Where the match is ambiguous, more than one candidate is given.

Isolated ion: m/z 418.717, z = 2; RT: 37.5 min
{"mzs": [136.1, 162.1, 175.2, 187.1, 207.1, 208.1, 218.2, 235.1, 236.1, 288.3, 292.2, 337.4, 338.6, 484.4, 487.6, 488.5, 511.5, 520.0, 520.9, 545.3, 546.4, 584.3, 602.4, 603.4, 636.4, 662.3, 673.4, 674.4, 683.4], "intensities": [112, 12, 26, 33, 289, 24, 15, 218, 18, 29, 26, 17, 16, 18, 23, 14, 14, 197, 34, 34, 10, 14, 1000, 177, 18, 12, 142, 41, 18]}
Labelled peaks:
- y5, 602.4
- a2, 207.1
- b2, 235.1
- y5 13C, 603.4
- y6, 673.4
- y6 13C, 674.4
- y4, 545.3
- y2, 288.3
- y1, 175.2
- b3, 292.2
- b6, 662.3
- y4 13C, 546.4
Candidate: YAGEQIR
Certainty: secure
PTMs: none; Elemental formula: C36H57N11O12; Intensity explained: 77%; Bond coverage: 5 of 6; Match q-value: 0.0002; Source protein: Large ribosomal subunit protein uL6 (rplF, Q6MJ27); Precursor neutral mass: 835.419 Da; Order taken from the database: E4-Q5

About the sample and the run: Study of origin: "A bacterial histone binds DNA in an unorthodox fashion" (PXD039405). Experimental condition: organism: Bdellovibrio bacteriovorus; material: cells; extract: sucrose gradient top fraction (soluble cytosolic proteins); method: LTQ Orbitrap Velos, CID, 120 min stepped gradient. The sample was digested using trypsin. Fragment ions were generated by CID. Fragment tolerance: 0.5 m/z.